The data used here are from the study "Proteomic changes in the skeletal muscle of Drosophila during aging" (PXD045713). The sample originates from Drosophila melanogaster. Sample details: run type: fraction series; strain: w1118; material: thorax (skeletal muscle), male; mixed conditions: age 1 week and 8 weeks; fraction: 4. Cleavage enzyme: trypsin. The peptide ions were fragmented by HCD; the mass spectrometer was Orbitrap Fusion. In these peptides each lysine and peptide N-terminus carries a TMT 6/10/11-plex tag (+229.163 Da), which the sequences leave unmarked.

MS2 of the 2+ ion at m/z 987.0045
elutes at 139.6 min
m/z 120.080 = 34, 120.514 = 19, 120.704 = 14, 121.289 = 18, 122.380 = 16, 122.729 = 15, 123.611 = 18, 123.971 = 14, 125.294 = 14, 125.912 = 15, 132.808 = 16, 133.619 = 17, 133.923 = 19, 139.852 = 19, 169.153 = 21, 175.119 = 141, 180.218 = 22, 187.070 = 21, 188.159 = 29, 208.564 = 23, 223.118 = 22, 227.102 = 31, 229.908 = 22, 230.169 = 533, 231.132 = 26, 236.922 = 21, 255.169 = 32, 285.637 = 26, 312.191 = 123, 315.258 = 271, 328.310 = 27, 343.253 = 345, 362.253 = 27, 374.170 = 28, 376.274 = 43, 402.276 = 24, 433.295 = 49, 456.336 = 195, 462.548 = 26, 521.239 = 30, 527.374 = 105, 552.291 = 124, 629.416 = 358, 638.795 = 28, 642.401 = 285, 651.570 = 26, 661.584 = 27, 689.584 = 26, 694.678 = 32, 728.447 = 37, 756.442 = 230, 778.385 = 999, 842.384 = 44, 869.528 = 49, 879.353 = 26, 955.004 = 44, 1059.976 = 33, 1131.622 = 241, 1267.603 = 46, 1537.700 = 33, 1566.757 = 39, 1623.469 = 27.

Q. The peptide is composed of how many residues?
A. A total of 14 residues.

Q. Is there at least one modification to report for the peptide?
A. Yes - oxidation on M13.

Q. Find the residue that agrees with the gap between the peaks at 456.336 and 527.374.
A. The match is alanine (A): gap 71.038, residue mass 71.037.

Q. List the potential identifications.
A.
1) IIADNIFDPEFFM[Oxidation]R - firm, 99%

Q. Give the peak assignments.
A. immonium F at 120.080, y1 at 175.119, tag ion at 230.169, a1 at 315.258, b1 at 343.253, internal-PEF at 374.170, b2 at 456.336, internal-PEFF at 521.239, b3 at 527.374, y4-CH4SO at 552.291, b4 at 642.401, a5 at 728.447, b5 at 756.442, y6-CH4SO at 778.385, y6 at 842.384, b6 at 869.528, p-CH4SO^2 at 955.004, b8 at 1131.622, y10-CH4SO at 1267.603, y13-CH4SO at 1566.757

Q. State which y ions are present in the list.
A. y1 and y6.

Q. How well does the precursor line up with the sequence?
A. Referenced to the computed m/z of 987.0056, the error is -1.2 ppm.

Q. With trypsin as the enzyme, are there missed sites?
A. Zero missed sites.